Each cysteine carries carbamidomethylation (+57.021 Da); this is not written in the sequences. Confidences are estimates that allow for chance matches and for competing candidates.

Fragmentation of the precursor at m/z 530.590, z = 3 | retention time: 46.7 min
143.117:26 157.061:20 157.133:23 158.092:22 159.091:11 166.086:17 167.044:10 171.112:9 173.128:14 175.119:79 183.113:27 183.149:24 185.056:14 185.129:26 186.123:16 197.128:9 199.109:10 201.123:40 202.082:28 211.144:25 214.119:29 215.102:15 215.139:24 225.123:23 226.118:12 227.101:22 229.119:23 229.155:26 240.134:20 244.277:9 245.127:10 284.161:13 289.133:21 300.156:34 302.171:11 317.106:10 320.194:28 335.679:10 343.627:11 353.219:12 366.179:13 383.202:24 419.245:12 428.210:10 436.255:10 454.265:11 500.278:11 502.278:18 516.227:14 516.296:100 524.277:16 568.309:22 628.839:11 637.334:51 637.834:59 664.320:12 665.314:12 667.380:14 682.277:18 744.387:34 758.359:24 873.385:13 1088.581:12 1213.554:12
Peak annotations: 175.119 -> y1; 419.245 -> y3; 516.296 -> y4; 744.387 -> y6; 524.277 -> y8++; 637.334 -> y10++; 202.082 -> b2; 317.106 -> b3; 158.092 -> y1-NH3; 289.133 -> y2-NH3; 185.056 -> b2-NH3; 682.277 -> b6-NH3; 383.202 -> int. PER; 637.834 -> y10++ isotope
Putative peptide: SNDPERFPMPLMR (99%)
PTMs: none
Matched intensity: 36%
Backbone bonds with an ion: 7 of 12
Protein: Probable alpha/beta-glucosidase agdC (MMYC01_206961, A0A175VXC6)
Observed mass: 1588.748 Da

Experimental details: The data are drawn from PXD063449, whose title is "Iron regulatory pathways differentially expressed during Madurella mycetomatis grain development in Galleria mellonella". The sample analysed here came from Madurella mycetomatis. Sample conditions: strain: MM55; material: mycelia; treatment: iron limitation; time: 7 days; medium: iron-deplete yeast nitrogen base with glucose and glutamine, pH 6.5; extract: SDS lysate, FASP tryptic digest. Cleaved with trypsin. Precursors were fragmented using HCD; instrument: Q Exactive.